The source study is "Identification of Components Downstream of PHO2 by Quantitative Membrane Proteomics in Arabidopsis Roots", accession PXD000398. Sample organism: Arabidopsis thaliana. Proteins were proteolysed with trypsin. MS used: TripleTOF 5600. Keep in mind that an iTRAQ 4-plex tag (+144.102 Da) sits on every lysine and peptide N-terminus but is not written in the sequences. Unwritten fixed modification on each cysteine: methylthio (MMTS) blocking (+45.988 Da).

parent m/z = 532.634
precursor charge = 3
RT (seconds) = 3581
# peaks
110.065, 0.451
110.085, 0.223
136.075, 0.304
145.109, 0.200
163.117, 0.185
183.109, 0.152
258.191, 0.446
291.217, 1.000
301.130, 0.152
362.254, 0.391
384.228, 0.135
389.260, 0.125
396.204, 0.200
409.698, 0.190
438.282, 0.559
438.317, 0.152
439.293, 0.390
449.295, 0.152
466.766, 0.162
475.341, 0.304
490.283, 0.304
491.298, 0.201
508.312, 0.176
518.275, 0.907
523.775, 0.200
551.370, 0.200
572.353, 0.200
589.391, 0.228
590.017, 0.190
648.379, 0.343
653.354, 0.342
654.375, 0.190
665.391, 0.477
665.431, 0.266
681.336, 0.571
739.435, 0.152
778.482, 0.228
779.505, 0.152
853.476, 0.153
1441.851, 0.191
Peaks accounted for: {"y1 +K": 291.217, "y2 +F": 438.282, "y3 +I": 551.370, "y5 +LN": 778.482, "b1 +L": 258.191, "b3 +ME": 518.275, "b4 +Y": 681.336, "b5^2+ +H": 409.698, "b9^2+": 653.354, "y4-NH3": 648.379, "a3": 490.283, "int YH": 301.130, "imm Y": 136.075, "cleaved tag": 145.109}
Potential peptides:
- LMEYHLNIFK [secure, 99%]
Modifications: only the fixed ones; Molecular formula: C70[13C]6H118N16[15N]2O17S; Calculated monoisotopic mass: 1594.8785 Da